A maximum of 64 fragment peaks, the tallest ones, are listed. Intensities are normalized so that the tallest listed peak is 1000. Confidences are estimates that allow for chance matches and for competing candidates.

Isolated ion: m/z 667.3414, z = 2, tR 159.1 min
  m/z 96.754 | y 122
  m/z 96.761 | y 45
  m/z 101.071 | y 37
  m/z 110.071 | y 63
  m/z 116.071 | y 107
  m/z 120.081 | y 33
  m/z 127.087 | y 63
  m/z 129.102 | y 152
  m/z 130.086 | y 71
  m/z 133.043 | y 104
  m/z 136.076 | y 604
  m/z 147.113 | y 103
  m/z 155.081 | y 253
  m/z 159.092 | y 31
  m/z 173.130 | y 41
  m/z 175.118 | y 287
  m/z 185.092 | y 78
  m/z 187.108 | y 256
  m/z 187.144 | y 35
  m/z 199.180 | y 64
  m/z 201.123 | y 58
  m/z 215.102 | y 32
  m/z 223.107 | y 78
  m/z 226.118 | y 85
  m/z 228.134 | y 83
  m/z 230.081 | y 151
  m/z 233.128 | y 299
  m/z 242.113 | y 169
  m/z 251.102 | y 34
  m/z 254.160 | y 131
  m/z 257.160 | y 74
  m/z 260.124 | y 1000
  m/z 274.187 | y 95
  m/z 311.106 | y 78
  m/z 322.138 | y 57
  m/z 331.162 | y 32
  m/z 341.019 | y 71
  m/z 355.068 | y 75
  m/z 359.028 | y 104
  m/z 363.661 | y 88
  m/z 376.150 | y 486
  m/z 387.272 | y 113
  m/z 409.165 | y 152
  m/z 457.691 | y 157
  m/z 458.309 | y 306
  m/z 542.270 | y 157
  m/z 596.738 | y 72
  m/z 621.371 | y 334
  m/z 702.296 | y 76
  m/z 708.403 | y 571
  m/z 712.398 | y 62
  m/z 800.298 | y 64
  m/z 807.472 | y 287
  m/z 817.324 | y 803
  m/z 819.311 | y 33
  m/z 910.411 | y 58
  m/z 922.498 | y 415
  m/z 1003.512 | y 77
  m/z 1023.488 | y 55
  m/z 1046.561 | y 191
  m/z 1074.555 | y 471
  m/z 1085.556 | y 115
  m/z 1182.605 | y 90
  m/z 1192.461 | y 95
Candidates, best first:
1) LLDRVDQYAPGS (0.90)
Modified residues: none | Calculated mass: 1332.6674 Da | Intensity explained: 26% | Bonds covered: 3 of 11 | Order not shown by the fragments: L1-D6, Q7-Y8, P10-S12
Identified fragments: imm Q (101.071), imm Y (136.076), a2+ (199.180), internal APG (226.118), y3-H2O+ (242.113), y3+ (260.124), y4+ (331.162), b6+ (712.398), b8+ (1003.512), a9+ (1046.561), b9+ (1074.555)
Apparently also in the isolation window: RPSSNC[Carbamidomethyl]DPYDVSYAIVR/3 at m/z 666.98, with y1+ (175.118), b2+ (254.160), y2+ (274.187), y3+ (387.272), y4+ (458.309), b5+ (542.270), y5+ (621.371), b6+ (702.296), y6+ (708.403), y7+ (807.472), b7+ (817.324), y8+ (922.498), y9+ (1085.556), y10+ (1182.605), b10+ (1192.461)

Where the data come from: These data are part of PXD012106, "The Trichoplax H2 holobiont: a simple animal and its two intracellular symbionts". The sample derives from Trichoplax sp. H2. Protease: trypsin. Run on Q Exactive, fragmented with HCD.